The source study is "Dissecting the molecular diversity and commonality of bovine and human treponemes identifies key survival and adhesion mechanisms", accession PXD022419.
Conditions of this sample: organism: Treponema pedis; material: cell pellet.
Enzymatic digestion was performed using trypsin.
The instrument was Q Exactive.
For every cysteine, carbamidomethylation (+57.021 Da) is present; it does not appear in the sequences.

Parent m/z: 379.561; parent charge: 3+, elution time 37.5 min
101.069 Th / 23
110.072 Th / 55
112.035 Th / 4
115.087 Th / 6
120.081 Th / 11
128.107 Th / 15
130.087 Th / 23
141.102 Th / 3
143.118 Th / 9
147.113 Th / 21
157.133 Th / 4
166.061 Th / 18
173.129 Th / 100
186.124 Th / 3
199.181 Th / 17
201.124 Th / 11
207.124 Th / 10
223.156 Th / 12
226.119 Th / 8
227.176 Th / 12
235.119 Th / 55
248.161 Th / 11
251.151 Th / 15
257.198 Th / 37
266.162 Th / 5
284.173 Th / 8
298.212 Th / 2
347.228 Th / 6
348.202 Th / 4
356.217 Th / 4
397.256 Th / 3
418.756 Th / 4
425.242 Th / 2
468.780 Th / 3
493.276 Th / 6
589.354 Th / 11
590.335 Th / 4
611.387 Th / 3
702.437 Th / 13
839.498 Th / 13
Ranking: {"TVPHILEVTK": 0.99}
PTMs: none
Elemental formula: C52H89N13O15
Monoisotopic mass: 1135.6601 Da
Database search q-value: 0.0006
Source protein: ABC transporter ATP-binding protein (TPE_0790, S6A364)
Position in protein: 247-256
Peak identities: 110.072 is imm. H; 130.087 is y_1-NH3; 147.113 is y_1; 173.129 is a_2; 199.181 is IL-CO internal; 201.124 is b_2; 207.124 is PH-CO internal; 223.156 is HI-CO internal; 227.176 is IL internal; 235.119 is PH internal; 248.161 is y_2; 251.151 is HI internal; 347.228 is y_3; 348.202 is PHI internal; 356.217 is ILE internal; 468.780 is y_8++; 493.276 is HILE internal; 589.354 is y_5; 702.437 is y_6; 839.498 is y_7